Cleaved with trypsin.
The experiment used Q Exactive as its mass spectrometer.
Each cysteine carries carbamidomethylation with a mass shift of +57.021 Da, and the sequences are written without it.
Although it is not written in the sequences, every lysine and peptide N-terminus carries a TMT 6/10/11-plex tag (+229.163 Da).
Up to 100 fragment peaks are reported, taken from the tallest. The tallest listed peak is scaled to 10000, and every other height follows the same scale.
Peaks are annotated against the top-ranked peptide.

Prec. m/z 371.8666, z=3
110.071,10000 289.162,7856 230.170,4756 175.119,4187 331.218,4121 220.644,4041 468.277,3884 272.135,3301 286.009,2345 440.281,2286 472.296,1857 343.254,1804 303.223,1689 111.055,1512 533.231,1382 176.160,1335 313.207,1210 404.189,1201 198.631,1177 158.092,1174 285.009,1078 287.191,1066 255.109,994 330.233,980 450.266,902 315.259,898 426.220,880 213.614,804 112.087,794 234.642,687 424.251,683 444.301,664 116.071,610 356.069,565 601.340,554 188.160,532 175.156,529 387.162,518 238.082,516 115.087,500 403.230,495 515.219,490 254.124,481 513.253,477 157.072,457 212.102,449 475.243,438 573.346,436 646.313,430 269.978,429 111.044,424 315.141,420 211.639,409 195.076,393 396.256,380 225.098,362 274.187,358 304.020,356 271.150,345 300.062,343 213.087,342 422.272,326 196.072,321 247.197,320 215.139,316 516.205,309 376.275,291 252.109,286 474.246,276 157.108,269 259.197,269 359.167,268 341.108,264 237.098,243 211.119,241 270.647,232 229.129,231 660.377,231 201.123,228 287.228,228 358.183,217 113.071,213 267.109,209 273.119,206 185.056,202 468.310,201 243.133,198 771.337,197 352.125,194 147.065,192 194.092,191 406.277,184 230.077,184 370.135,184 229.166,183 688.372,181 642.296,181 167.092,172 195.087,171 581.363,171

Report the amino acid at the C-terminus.
Arginine (R).

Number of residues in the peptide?
Residue count: 7.

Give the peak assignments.
Imm-H 110.071 | Imm-R-NH3 112.087 | y1-H2O 157.108 | y1-NH3 158.092 | y1 175.119 | y3^2 213.614 | whole tag 230.170 | y2-H2O 271.150 | y2-NH3 272.135 | y2 289.162 | a1 315.259 | b1 343.254 | y3 426.220 | a2 444.301 | b2 472.296 | y4 513.253 | a3 573.346 | b3 601.340 | y5 642.296 | a4 660.377 | b4 688.372 | y6 771.337

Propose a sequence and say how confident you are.
LEESHNR
Reliability: 99%